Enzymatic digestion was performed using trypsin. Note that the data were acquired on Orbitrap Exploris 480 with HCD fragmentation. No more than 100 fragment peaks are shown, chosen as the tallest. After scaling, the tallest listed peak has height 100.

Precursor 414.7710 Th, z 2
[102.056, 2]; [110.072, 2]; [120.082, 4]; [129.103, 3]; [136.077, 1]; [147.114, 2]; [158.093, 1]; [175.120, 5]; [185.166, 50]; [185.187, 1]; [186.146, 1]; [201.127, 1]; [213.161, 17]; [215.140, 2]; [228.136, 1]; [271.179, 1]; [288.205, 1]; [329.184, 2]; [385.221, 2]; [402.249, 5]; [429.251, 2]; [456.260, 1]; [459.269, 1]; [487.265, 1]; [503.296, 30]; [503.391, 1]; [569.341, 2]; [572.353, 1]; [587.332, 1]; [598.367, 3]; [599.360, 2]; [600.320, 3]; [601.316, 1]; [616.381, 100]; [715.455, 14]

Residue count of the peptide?
7 amino acid residues.

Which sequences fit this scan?
LVITNLR
How sure: almost certain
Other candidates: -

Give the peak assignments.
616.381 y5
185.166 a2
503.296 y4
213.161 b2
715.455 y6
402.249 y3
175.120 y1
598.367 y5-18
599.360 y5-17
329.184 ITN internal
385.221 y3-17
215.140 IT internal
228.136 NL internal
271.179 y2-17
158.093 y1-17
288.205 y2

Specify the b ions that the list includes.
b2.